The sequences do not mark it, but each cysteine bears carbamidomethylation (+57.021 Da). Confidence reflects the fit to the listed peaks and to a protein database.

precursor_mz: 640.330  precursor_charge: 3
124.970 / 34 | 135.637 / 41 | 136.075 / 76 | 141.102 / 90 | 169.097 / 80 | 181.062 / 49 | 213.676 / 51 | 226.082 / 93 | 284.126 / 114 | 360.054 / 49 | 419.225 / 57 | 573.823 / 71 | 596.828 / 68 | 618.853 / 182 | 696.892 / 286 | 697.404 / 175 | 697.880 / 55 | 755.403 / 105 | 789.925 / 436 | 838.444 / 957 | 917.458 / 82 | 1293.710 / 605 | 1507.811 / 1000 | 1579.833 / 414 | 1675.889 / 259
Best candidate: ENPADVFVISSRPFGQR
How sure: 90%
Theoretical neutral mass: 1917.9697 Da | Backbone bonds with an ion: 6 of 16 | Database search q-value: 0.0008 | Precursor neutral mass: 1917.968 Da
Annotated peaks: 141.102 [PA-CO internal], 169.097 [PA internal], 226.082 [b(2)-H2O], 284.126 [PAD internal], 573.823 [y(10)²⁺], 696.892 [y(12)²⁺], 789.925 [y(14)²⁺], 838.444 [y(15)²⁺], 917.458 [y(8)-NH3], 1293.710 [y(11)], 1507.811 [y(13)], 1675.889 [y(15)]

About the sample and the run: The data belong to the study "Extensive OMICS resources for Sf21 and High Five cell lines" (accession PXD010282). Species in the dataset: Spodoptera frugiperda and Trichoplusia ni. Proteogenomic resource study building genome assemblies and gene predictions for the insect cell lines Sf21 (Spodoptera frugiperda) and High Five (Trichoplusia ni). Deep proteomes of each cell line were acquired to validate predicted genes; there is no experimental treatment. Sample conditions: strain: High Five; material: cells; extract: tryptic peptides, high pH reversed-phase prefractionated; method: MaxQuant Andromeda peak list, HCD FTMS. The protease used was trypsin. Fragment peaks have been charge-reduced to 1+ wherever their charge could be determined.